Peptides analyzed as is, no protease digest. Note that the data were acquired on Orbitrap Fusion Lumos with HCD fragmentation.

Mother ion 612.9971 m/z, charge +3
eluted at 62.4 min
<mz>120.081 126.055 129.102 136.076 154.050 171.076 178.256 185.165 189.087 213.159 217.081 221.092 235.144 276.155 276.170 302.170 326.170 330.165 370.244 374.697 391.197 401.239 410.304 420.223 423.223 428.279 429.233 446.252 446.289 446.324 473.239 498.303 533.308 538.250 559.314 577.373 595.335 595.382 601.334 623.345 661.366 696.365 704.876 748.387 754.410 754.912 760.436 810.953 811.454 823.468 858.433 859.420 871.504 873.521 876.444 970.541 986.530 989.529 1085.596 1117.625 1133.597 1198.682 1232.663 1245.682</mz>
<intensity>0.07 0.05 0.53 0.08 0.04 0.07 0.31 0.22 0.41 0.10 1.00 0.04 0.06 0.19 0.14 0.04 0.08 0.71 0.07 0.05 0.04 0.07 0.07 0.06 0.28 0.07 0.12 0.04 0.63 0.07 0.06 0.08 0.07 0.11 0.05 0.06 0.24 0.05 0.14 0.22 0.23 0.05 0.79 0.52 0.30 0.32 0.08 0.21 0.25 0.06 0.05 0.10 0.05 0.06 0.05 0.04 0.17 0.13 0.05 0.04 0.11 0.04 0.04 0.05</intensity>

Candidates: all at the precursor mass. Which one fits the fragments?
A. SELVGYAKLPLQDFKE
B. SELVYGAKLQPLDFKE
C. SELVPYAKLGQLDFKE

SELVYGAKLQPLDFKE, choice B. The b and y ion matches total 13 for A, 18 for B and 10 for C.

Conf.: 0.99
Marked peaks: 120.081 (immonium F); 136.076 (immonium Y); 185.165 (LV-CO internal); 189.087 (a2); 213.159 (LV internal); 217.081 (b2); 221.092 (YG internal); 276.155 (y2); 276.170 (FK internal); 302.170 (a3); 326.170 (y5^2+); 330.165 (b3); 370.244 (KLQ internal); 374.697 (y6^2+); 391.197 (DFK internal); 401.239 (a4); 420.223 (YGAK internal); 423.223 (y3); 429.233 (b4); 473.239 (PLDF internal); 538.250 (y4); 559.314 (y9^2+); 601.334 (PLDFK internal); 623.345 (y11^2+); 696.365 (y12-NH3^2+); 704.876 (y12^2+); 748.387 (y6); 754.410 (y13^2+); 754.912 (y13^2+ M+1); 810.953 (y14^2+); 811.454 (y14^2+ M+1); 858.433 (y7-H2O); 859.420 (y7-NH3); 876.444 (y7); 989.529 (y8); 1117.625 (y9); 1245.682 (y11)